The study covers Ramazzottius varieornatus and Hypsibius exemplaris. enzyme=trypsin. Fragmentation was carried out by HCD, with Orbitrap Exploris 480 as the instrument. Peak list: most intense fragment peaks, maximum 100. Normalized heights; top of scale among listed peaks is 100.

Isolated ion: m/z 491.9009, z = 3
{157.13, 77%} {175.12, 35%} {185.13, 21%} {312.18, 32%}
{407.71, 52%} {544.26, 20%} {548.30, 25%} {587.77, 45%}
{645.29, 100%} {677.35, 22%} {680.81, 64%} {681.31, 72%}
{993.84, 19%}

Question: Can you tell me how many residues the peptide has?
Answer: 13 residues long.

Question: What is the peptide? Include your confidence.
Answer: LADSGTDHEHVHR, 0.99

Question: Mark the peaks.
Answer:
- 157.13: a2
- 175.12: y1
- 185.13: b2
- 312.18: y2
- 407.71: y6++
- 544.26: y9++
- 548.30: y4
- 587.77: y10++
- 645.29: y11++
- 677.35: y5
- 680.81: y12++
- 681.31: y12++ M+1

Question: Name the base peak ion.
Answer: m/z 645.29, ion y11++, the last 11 residues (DSGTDHEHVHR), charge 2+.

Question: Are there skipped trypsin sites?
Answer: Missed sites: 0.

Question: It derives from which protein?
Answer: GST C-terminal domain-containing protein (RvY_03890-1, A0A1D1UT42, Ramazzottius varieornatus), residues 372 to 384.

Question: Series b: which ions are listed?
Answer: b2.